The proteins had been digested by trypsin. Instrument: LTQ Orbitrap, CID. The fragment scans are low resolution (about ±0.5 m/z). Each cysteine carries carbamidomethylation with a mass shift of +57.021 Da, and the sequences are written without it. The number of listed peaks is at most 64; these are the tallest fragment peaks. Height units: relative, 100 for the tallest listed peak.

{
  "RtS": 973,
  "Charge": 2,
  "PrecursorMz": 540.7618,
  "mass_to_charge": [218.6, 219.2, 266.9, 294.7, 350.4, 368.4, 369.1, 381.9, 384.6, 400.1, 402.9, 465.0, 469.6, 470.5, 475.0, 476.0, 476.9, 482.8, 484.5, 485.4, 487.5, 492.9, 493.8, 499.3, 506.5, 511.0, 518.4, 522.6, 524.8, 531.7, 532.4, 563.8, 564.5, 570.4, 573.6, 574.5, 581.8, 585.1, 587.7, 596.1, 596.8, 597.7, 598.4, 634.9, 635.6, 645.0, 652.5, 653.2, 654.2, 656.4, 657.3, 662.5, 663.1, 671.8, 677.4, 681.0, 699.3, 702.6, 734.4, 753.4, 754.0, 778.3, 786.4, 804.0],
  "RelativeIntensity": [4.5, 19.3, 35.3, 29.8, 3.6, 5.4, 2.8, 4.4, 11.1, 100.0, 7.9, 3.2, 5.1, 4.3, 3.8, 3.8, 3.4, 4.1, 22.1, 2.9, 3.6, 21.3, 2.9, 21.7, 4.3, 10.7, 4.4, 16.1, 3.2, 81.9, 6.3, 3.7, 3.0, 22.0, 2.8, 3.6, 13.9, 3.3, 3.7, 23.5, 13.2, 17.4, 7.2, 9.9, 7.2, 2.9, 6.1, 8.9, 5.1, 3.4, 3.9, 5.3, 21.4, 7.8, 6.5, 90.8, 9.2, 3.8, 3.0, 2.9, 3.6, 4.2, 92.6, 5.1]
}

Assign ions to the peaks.
y4+ 400.1
y5+ 499.3
y6+ 570.4
y7+ 699.3
y8+ 786.4
b4+ 511.0
b6+ 681.0
b7+ 778.3
b4-H2O+ 492.9
b6-H2O+ 663.1
a2+ 266.9
a6+ 653.2
p-H2O++ 531.7
b4-H2O+ isotope 493.8

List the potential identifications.
* YMSEAVPAGR (prob. 0.99)

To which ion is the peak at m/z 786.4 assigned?
The peak at m/z 786.4 belongs to y8+, i.e. the last 8 residues (SEAVPAGR), charge 1+.

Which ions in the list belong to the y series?
y4, y5, y6, y7 and y8.